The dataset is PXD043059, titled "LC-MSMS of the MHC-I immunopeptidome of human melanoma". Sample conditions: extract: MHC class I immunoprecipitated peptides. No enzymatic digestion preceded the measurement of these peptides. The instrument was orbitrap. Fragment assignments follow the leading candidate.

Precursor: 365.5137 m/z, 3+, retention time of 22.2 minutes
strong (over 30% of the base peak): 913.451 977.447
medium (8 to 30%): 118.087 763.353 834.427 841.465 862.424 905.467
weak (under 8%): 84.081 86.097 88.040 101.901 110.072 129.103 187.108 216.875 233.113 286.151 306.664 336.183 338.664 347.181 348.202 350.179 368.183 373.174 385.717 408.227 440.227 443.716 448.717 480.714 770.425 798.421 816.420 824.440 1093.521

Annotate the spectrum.
913.451: b8-64
977.447: b8
118.087: y1
834.427: a7
763.353: b6
862.424: b7
88.040: immonium D
338.664: b5^2
798.421: b7-64
233.113: y2
286.151: b2
480.714: b8-17^2
373.174: b6-18^2

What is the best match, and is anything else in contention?
* REM(ox)SRSVDV 99%

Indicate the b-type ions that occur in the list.
b2, b5, b6, b7 and b8.

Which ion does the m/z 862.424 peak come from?
That peak, m/z 862.424, is b7: the first 7 residues (REMSRSV), charge 1+.

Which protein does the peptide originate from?
Coatomer subunit epsilon (COPE, O14579), residues 106 to 114.

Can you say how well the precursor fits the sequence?
A theoretical m/z of 365.5135 puts the error at +0.6 ppm.